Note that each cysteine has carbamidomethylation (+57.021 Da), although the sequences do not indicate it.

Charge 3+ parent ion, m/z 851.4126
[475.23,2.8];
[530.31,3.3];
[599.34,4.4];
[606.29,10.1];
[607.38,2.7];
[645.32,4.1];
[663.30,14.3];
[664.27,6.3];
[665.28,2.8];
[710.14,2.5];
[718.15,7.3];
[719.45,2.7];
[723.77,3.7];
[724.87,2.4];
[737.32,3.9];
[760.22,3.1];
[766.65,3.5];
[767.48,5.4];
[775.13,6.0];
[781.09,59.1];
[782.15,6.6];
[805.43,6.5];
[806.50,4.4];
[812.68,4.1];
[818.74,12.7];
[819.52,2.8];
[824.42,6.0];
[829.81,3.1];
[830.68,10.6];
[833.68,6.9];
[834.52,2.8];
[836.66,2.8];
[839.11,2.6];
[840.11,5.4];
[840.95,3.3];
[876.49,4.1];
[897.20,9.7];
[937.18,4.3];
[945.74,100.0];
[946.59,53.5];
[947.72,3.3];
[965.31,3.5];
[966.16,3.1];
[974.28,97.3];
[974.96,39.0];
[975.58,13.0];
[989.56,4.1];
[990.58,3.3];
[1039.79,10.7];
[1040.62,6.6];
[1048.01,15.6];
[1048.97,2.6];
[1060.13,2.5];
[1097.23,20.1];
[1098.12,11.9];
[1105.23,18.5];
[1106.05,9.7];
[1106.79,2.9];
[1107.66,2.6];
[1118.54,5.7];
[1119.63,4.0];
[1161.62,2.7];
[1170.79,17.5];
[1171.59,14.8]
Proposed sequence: VLM(ox)DMGPPYSNNVELASFHTVSK
Match probability: 90%
Close rivals: VLMDM(ox)GPPYSNNVELASFHTVSK [5%]
These differ only in where the modification sits.
PTMs: oxidation on M3
Chemical formula: C112H174N28O36S2
Theoretical neutral mass: 2551.2087 Da
Intensity explained: 56%
Backbone bonds with an ion: 12 of 22
Measured neutral mass: 2551.216 Da
Order not shown by the fragments: P8-V13, S17-H19, T20-K23
Peak assignments under the best match: [(945.74, "y17++"), (974.28, "y18++"), (781.09, "y21+++"), (1097.23, "y20++"), (1170.79, "y21++"), (663.30, "b6"), (818.74, "y22+++"), (1039.79, "y19++"), (606.29, "b5"), (897.20, "y16++"), (805.43, "y7"), (664.27, "b6 isotope"), (1118.54, "y10"), (989.56, "y9"), (876.49, "y8"), (645.32, "b6-H2O"), (1119.63, "y10 isotope"), (990.58, "y9 isotope"), (760.22, "b7"), (475.23, "b4"), (607.38, "b5 isotope"), (1060.13, "b19++")]

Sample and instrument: Sample from Ceratopteris richardii. Frozen fronds powdered, extracted in Tris/NaCl/NP40 buffer, fractionated by SEC (BioSep SEC-s4000), SP3 bead digestion with trypsin, C18 desalting, Orbitrap Fusion data-dependent CID, 75 min gradient. Digestion of the proteins employed trypsin. Acquired on Orbitrap Fusion. Fragment m/z values are accurate only to about 0.5.